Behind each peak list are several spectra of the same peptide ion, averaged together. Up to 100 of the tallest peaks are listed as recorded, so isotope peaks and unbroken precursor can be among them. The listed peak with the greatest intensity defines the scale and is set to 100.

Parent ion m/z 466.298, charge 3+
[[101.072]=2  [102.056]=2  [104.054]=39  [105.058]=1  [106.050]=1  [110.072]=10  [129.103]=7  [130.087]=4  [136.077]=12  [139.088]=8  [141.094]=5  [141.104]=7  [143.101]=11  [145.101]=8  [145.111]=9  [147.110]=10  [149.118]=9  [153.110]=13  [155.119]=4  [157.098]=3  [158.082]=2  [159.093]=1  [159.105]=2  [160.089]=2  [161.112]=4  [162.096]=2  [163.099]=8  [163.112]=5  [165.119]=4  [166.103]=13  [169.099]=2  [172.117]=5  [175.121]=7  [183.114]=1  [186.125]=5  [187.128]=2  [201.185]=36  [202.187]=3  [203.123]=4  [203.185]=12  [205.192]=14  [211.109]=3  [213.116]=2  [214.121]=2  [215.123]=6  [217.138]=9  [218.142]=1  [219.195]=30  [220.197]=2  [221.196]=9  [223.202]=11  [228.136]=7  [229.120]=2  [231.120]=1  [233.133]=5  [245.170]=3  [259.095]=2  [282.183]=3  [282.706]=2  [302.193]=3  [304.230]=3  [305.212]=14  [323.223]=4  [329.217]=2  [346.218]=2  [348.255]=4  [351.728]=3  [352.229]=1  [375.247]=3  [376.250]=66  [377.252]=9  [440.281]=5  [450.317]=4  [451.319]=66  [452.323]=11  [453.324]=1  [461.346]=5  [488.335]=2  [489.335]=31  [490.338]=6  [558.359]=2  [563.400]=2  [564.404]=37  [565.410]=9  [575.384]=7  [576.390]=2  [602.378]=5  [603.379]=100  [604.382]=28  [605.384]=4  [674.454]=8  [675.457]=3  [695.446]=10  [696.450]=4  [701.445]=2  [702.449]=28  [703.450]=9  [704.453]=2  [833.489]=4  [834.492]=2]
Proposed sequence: [iTRAQ8plex]-ALNVMLK[iTRAQ8plex]
Chance of being right: 0.99
Alternatives: none in contention
Modified residues: an iTRAQ 8-plex tag on the N-terminus and an iTRAQ 8-plex tag on K7; Molecular formula: C49[13C]14H113N15[15N]2O15S; Calculated mass: 1395.8733 Da; Intensity explained: 58%; Backbone bonds with an ion: 6 of 6; Residues the ladder does not order: none
Annotation: 104.054 is immonium M, 105.058 is immonium M iso1, 186.125 is internal NV-CO, 203.123 is internal VM-CO, 214.121 is internal NV, 228.136 is internal LN, 231.120 is internal VM, 282.706 is y2++, 305.212 is whole tag, 348.255 is a1, 376.250 is b1, 377.252 is b1 iso1, 451.319 is y1, 452.323 is y1 iso1, 453.324 is y1 iso2, 489.335 is b2, 490.338 is b2 iso1, 564.404 is y2, 565.410 is y2 iso1, 575.384 is a3, 576.390 is a3 iso1, 603.379 is b3, 604.382 is b3 iso1, 605.384 is b3 iso2, 674.454 is a4, 675.457 is a4 iso1, 695.446 is y3, 696.450 is y3 iso1, 702.449 is b4, 703.450 is b4 iso1, 704.453 is b4 iso2, 833.489 is b5, 834.492 is b5 iso1

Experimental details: Derived from Escherichia coli. The fragmentation method was HCD.